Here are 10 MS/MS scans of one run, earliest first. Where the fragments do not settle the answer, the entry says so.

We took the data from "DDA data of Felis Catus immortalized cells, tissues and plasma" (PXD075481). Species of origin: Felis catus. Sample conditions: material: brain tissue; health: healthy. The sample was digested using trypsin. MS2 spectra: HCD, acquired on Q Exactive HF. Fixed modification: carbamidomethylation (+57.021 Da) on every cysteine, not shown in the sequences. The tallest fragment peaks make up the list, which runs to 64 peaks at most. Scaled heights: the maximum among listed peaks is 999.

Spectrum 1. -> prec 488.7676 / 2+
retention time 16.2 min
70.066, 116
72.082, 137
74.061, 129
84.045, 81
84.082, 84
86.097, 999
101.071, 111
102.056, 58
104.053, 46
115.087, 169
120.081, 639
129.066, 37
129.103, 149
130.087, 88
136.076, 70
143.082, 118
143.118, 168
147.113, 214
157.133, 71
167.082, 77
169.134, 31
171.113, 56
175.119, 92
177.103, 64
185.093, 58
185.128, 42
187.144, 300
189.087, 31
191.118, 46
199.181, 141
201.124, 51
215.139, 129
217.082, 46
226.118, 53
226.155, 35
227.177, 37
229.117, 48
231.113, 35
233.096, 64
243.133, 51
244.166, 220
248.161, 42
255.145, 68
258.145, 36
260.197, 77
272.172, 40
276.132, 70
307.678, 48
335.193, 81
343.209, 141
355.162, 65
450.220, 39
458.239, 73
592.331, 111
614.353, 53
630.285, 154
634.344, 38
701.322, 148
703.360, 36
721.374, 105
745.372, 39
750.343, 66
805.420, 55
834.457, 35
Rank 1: AALESGLSTK
Reliability: 0.90
Monoisotopic mass: 975.5237 Da
Mass error: -3.1 ppm
From protein: Membrane palmitoylated protein 2 (MPP2, A0ABI7ZK92)
Protein positions: 526-535
Fragment annotation:
70.066, 116 (?)
72.082, 137 (?)
74.061, 129 (T immonium)
84.045, 81 (E-H2O immonium)
84.082, 84 (K-NH3 immonium)
86.097, 999 (L/I immonium)
101.071, 111 (?)
102.056, 58 (E immonium)
104.053, 46 (?)
115.087, 169 (a2)
120.081, 639 (?)
129.066, 37 (?)
129.103, 149 (y1-H2O)
130.087, 88 (y1-NH3)
136.076, 70 (?)
143.082, 118 (b2)
143.118, 168 (?)
147.113, 214 (y1)
157.133, 71 (?)
167.082, 77 (?)
169.134, 31 (?)
171.113, 56 (?)
175.119, 92 (?)
177.103, 64 (?)
185.093, 58 (?)
185.128, 42 (?)
187.144, 300 (?)
189.087, 31 (?)
191.118, 46 (?)
199.181, 141 (?)
201.124, 51 (?)
215.139, 129 (?)
217.082, 46 (?)
226.118, 53 (?)
226.155, 35 (?)
227.177, 37 (?)
229.117, 48 (?)
231.113, 35 (?)
233.096, 64 (?)
243.133, 51 (?)
244.166, 220 (?)
248.161, 42 (y2)
255.145, 68 (?)
258.145, 36 (internal-SGL)
260.197, 77 (?)
272.172, 40 (?)
276.132, 70 (?)
307.678, 48 (?)
335.193, 81 (y3)
343.209, 141 (?)
355.162, 65 (?)
450.220, 39 (?)
458.239, 73 (?)
592.331, 111 (y6)
614.353, 53 (?)
630.285, 154 (?)
634.344, 38 (?)
701.322, 148 (?)
703.360, 36 (y7-H2O)
721.374, 105 (y7)
745.372, 39 (?)
750.343, 66 (?)
805.420, 55 (?)
834.457, 35 (y8)

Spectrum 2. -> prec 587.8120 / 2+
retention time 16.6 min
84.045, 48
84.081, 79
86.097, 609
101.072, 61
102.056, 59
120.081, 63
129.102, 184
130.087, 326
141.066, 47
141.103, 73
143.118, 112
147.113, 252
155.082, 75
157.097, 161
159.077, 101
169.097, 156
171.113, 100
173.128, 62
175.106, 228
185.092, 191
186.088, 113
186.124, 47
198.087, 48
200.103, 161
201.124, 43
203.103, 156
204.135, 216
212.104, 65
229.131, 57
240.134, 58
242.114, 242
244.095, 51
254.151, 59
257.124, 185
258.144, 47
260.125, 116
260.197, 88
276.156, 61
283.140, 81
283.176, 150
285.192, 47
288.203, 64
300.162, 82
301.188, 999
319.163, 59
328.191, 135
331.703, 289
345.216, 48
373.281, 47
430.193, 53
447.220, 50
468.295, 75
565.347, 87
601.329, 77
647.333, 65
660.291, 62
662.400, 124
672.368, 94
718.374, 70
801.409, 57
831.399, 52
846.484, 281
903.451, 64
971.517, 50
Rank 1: no confident match
Several fragments fit a peptide of similar m/z: AAGGAPSPPPPVR, 2+, precursor 587.32. Ions: 200.103 -> b3, 257.124 -> b4, 468.295 -> y4, 565.347 -> y5, 662.400 -> y6, 846.484 -> y8

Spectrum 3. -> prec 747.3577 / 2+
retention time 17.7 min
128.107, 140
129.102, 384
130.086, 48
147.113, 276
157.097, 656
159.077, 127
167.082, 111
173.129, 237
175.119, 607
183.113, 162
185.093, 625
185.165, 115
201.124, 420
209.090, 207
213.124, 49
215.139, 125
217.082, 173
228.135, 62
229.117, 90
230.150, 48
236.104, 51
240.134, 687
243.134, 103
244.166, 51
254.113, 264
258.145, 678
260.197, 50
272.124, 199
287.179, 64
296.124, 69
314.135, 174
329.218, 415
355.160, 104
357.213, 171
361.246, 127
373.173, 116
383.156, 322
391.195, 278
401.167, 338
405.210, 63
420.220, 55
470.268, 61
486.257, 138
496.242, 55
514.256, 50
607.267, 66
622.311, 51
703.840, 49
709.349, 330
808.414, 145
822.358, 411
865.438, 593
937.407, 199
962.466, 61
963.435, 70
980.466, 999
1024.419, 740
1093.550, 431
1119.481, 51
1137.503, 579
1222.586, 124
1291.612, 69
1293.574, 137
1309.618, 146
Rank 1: VTGVISDSQTDTDR
Reliability: 0.99
Monoisotopic mass: 1492.7005 Da
Mass error: +0.2 ppm
From protein: protein-tyrosine-phosphatase (PTPRZ1, A0ABI7W2L8)
Protein positions: 1570-1583
Fragment annotation:
128.107, 140 (?)
129.102, 384 (?)
130.086, 48 (?)
147.113, 276 (?)
157.097, 656 (?)
159.077, 127 (?)
167.082, 111 (?)
173.129, 237 (a2)
175.119, 607 (y1)
183.113, 162 (b2-H2O)
185.093, 625 (?)
185.165, 115 (?)
201.124, 420 (b2)
209.090, 207 (?)
213.124, 49 (?)
215.139, 125 (?)
217.082, 173 (?)
228.135, 62 (?)
229.117, 90 (?)
230.150, 48 (a3)
236.104, 51 (?)
240.134, 687 (b3-H2O)
243.134, 103 (?)
244.166, 51 (?)
254.113, 264 (?)
258.145, 678 (b3)
260.197, 50 (?)
272.124, 199 (?)
287.179, 64 (?)
296.124, 69 (?)
314.135, 174 (?)
329.218, 415 (a4)
355.160, 104 (?)
357.213, 171 (b4)
361.246, 127 (?)
373.173, 116 (?)
383.156, 322 (?)
391.195, 278 (y3)
401.167, 338 (?)
405.210, 63 (?)
420.220, 55 (?)
470.268, 61 (?)
486.257, 138 (?)
496.242, 55 (?)
514.256, 50 (?)
607.267, 66 (y5)
622.311, 51 (?)
703.840, 49 (?)
709.349, 330 (?)
808.414, 145 (?)
822.358, 411 (y7)
865.438, 593 (?)
937.407, 199 (?)
962.466, 61 (?)
963.435, 70 (?)
980.466, 999 (?)
1024.419, 740 (y9)
1093.550, 431 (?)
1119.481, 51 (y10-H2O)
1137.503, 579 (y10)
1222.586, 124 (?)
1291.612, 69 (?)
1293.574, 137 (?)
1309.618, 146 (?)

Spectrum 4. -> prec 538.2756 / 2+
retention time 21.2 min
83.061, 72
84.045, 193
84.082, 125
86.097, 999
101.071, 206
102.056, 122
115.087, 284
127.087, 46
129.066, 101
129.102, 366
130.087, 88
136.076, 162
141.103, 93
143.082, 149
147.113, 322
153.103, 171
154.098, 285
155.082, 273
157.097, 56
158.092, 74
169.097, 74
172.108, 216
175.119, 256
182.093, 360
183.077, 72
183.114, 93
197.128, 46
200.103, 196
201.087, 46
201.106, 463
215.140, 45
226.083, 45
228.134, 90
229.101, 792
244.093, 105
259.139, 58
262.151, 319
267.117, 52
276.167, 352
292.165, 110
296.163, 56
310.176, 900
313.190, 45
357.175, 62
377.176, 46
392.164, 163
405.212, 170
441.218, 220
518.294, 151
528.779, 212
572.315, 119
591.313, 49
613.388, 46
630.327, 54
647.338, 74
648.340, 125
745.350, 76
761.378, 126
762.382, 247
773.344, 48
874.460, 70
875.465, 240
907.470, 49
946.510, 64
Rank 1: KDGQEELTR
Reliability: 0.75
Fragment annotation:
83.061, 72 (?)
84.045, 193 (E-H2O immonium)
84.082, 125 (K-NH3 immonium)
86.097, 999 (L/I immonium)
101.071, 206 (Q immonium)
102.056, 122 (E immonium)
115.087, 284 (?)
127.087, 46 (?)
129.066, 101 (?)
129.102, 366 (?)
130.087, 88 (?)
136.076, 162 (?)
141.103, 93 (?)
143.082, 149 (?)
147.113, 322 (?)
153.103, 171 (?)
154.098, 285 (?)
155.082, 273 (?)
157.097, 56 (?)
158.092, 74 (y1-NH3)
169.097, 74 (?)
172.108, 216 (?)
175.119, 256 (y1)
182.093, 360 (?)
183.077, 72 (?)
183.114, 93 (?)
197.128, 46 (?)
200.103, 196 (?)
201.087, 46 (?)
201.106, 463 (?)
215.140, 45 (?)
226.083, 45 (?)
228.134, 90 (?)
229.101, 792 (?)
244.093, 105 (?)
259.139, 58 (y2-NH3)
262.151, 319 (?)
267.117, 52 (?)
276.167, 352 (y2)
292.165, 110 (?)
296.163, 56 (?)
310.176, 900 (?)
313.190, 45 (?)
357.175, 62 (?)
377.176, 46 (?)
392.164, 163 (?)
405.212, 170 (?)
441.218, 220 (?)
518.294, 151 (y4)
528.779, 212 (?)
572.315, 119 (?)
591.313, 49 (?)
613.388, 46 (?)
630.327, 54 (?)
647.338, 74 (y5)
648.340, 125 (?)
745.350, 76 (?)
761.378, 126 (?)
762.382, 247 (?)
773.344, 48 (?)
874.460, 70 (?)
875.465, 240 (?)
907.470, 49 (?)
946.510, 64 (?)

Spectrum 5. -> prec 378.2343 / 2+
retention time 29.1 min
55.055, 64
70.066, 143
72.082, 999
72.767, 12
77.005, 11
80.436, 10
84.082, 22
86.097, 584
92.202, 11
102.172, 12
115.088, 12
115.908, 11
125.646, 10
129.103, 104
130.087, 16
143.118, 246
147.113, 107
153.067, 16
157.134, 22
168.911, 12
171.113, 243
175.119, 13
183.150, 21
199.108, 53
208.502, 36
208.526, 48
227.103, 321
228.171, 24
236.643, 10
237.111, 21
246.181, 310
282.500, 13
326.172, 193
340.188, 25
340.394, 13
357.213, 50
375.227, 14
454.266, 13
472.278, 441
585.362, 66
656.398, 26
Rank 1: VAIPEVK
Reliability: 0.98
Monoisotopic mass: 754.4589 Da
Mass error: -6.4 ppm
From protein: non-specific serine/threonine protein kinase (WNK1, A0ABI7XGW1)
Protein positions: 448-454
Fragment annotation:
55.055, 64 (?)
70.066, 143 (P immonium)
72.082, 999 (V immonium)
72.767, 12 (?)
77.005, 11 (?)
80.436, 10 (?)
84.082, 22 (K-NH3 immonium)
86.097, 584 (L/I immonium)
92.202, 11 (?)
102.172, 12 (?)
115.088, 12 (?)
115.908, 11 (?)
125.646, 10 (?)
129.103, 104 (y1-H2O)
130.087, 16 (y1-NH3)
143.118, 246 (a2)
147.113, 107 (y1)
153.067, 16 (?)
157.134, 22 (?)
168.911, 12 (?)
171.113, 243 (b2)
175.119, 13 (?)
183.150, 21 (?)
199.108, 53 (internal-PE-CO)
208.502, 36 (?)
208.526, 48 (?)
227.103, 321 (internal-PE)
228.171, 24 (y2-H2O)
236.643, 10 (y4++)
237.111, 21 (?)
246.181, 310 (y2)
282.500, 13 (?)
326.172, 193 (internal-PEV)
340.188, 25 (internal-IPE)
340.394, 13 (?)
357.213, 50 (y3-H2O)
375.227, 14 (y3)
454.266, 13 (y4-H2O)
472.278, 441 (y4)
585.362, 66 (y5)
656.398, 26 (y6)

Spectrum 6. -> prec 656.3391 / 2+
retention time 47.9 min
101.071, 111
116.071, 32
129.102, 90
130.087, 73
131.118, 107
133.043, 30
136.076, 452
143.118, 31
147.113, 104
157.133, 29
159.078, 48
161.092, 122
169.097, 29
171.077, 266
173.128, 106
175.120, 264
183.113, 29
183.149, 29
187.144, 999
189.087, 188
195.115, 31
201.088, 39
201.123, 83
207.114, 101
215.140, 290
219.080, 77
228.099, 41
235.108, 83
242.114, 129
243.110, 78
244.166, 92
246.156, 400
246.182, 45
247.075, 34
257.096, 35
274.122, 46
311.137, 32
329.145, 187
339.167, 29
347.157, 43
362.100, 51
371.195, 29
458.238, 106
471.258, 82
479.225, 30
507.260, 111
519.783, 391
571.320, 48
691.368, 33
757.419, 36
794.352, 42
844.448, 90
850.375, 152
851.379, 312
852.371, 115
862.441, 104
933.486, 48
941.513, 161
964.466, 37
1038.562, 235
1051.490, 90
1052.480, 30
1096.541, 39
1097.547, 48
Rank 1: ICPPSSVLPADR
Reliability: 0.95
Monoisotopic mass: 1310.6653 Da
Mass error: -1.2 ppm
From protein: BTB domain-containing protein (KCTD16, A0ABI7XPZ9)
Protein positions: 150-161
Fragment annotation:
101.071, 111 (?)
116.071, 32 (?)
129.102, 90 (?)
130.087, 73 (?)
131.118, 107 (?)
133.043, 30 (C(cam) immonium)
136.076, 452 (?)
143.118, 31 (?)
147.113, 104 (?)
157.133, 29 (?)
159.078, 48 (?)
161.092, 122 (?)
169.097, 29 (?)
171.077, 266 (?)
173.128, 106 (?)
175.120, 264 (y1)
183.113, 29 (?)
183.149, 29 (?)
187.144, 999 (?)
189.087, 188 (?)
195.115, 31 (?)
201.088, 39 (?)
201.123, 83 (?)
207.114, 101 (?)
215.140, 290 (?)
219.080, 77 (?)
228.099, 41 (?)
235.108, 83 (?)
242.114, 129 (?)
243.110, 78 (?)
244.166, 92 (?)
246.156, 400 (?)
246.182, 45 (?)
247.075, 34 (?)
257.096, 35 (?)
274.122, 46 (b2)
311.137, 32 (?)
329.145, 187 (?)
339.167, 29 (?)
347.157, 43 (?)
362.100, 51 (?)
371.195, 29 (internal-PSSV)
458.238, 106 (y4)
471.258, 82 (y9++)
479.225, 30 (?)
507.260, 111 (?)
519.783, 391 (y10++)
571.320, 48 (y5)
691.368, 33 (?)
757.419, 36 (y7)
794.352, 42 (?)
844.448, 90 (y8)
850.375, 152 (?)
851.379, 312 (?)
852.371, 115 (?)
862.441, 104 (?)
933.486, 48 (b9-H2O)
941.513, 161 (y9)
964.466, 37 (?)
1038.562, 235 (y10)
1051.490, 90 (?)
1052.480, 30 (?)
1096.541, 39 (?)
1097.547, 48 (?)

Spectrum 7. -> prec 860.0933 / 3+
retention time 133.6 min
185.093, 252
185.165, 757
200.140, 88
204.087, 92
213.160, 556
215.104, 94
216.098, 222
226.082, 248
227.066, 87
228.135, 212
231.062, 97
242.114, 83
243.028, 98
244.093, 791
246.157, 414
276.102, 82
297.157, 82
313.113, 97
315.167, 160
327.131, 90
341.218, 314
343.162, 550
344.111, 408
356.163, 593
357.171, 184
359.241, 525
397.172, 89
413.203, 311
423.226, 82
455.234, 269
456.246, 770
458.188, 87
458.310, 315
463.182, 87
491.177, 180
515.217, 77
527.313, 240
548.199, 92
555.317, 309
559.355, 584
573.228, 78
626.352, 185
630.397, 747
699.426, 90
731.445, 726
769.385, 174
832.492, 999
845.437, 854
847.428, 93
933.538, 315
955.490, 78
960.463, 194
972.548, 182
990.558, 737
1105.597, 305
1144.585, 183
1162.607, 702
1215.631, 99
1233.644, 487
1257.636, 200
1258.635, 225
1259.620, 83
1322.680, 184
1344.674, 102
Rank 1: unassigned

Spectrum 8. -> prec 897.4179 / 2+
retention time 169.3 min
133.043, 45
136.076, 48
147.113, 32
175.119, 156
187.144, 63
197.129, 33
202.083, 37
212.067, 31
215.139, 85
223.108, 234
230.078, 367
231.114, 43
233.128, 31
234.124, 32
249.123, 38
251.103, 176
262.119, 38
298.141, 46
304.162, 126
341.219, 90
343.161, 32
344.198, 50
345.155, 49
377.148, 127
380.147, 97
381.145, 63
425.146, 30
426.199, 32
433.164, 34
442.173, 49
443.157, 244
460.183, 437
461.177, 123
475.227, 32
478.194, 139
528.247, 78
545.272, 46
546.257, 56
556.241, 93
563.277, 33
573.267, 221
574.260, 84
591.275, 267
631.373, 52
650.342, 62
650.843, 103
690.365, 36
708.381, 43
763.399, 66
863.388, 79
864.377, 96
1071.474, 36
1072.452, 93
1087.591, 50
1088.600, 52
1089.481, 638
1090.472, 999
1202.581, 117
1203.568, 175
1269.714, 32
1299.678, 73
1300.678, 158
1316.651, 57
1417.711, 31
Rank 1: no reliable match

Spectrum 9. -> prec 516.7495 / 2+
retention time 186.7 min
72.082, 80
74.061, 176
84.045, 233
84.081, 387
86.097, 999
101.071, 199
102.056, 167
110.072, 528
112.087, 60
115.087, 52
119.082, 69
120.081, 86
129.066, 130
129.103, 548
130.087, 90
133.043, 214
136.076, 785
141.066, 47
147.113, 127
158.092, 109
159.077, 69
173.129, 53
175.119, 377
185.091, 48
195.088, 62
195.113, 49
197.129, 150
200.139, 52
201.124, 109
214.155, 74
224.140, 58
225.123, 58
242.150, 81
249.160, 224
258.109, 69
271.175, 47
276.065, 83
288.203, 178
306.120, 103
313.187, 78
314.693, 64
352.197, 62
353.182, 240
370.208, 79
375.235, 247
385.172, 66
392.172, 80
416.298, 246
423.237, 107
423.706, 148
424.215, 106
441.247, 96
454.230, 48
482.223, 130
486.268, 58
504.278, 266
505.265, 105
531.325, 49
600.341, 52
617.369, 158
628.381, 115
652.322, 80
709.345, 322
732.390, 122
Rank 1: GEHGFIGCR
Reliability: 0.85
Monoisotopic mass: 1031.4607 Da
Mass error: +23.0 ppm
From protein: Fascin (FSCN1, A0ABI7WIB7)
Protein positions: 390-398
Fragment annotation:
72.082, 80 (?)
74.061, 176 (?)
84.045, 233 (E-H2O immonium)
84.081, 387 (?)
86.097, 999 (L/I immonium)
101.071, 199 (?)
102.056, 167 (E immonium)
110.072, 528 (H immonium)
112.087, 60 (R-NH3 immonium)
115.087, 52 (?)
119.082, 69 (?)
120.081, 86 (F immonium)
129.066, 130 (?)
129.103, 548 (?)
130.087, 90 (?)
133.043, 214 (C(cam) immonium)
136.076, 785 (?)
141.066, 47 (?)
147.113, 127 (?)
158.092, 109 (y1-NH3)
159.077, 69 (a2)
173.129, 53 (?)
175.119, 377 (y1)
185.091, 48 (?)
195.088, 62 (?)
195.113, 49 (?)
197.129, 150 (?)
200.139, 52 (?)
201.124, 109 (?)
214.155, 74 (?)
224.140, 58 (?)
225.123, 58 (?)
242.150, 81 (?)
249.160, 224 (?)
258.109, 69 (?)
271.175, 47 (?)
276.065, 83 (?)
288.203, 178 (?)
306.120, 103 (b3-H2O)
313.187, 78 (?)
314.693, 64 (?)
352.197, 62 (?)
353.182, 240 (?)
370.208, 79 (?)
375.235, 247 (?)
385.172, 66 (?)
392.172, 80 (y3)
416.298, 246 (?)
423.237, 107 (?)
423.706, 148 (y7++)
424.215, 106 (?)
441.247, 96 (?)
454.230, 48 (?)
482.223, 130 (?)
486.268, 58 (?)
504.278, 266 (?)
505.265, 105 (?)
531.325, 49 (?)
600.341, 52 (?)
617.369, 158 (?)
628.381, 115 (?)
652.322, 80 (y5)
709.345, 322 (y6)
732.390, 122 (?)
Probable co-eluting peptide: QLQALTCDLESLR, 3+, precursor 516.27. Ions: 242.150 -> b2, 288.203 -> y2, 370.208 -> b3, 375.235 -> y3, 441.247 -> b4, 504.278 -> y4, 732.390 -> y6

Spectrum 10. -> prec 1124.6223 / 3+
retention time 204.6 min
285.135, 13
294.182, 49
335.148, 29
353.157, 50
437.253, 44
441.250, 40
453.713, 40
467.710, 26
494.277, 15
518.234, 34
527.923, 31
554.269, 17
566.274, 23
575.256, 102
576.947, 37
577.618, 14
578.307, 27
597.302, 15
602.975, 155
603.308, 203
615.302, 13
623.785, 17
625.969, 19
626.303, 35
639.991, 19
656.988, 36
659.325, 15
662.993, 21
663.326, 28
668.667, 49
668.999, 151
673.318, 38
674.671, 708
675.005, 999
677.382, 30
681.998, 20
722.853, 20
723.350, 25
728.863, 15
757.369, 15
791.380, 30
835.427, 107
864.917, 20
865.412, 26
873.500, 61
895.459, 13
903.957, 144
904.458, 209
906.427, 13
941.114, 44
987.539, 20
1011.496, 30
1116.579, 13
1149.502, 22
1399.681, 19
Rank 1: no confident match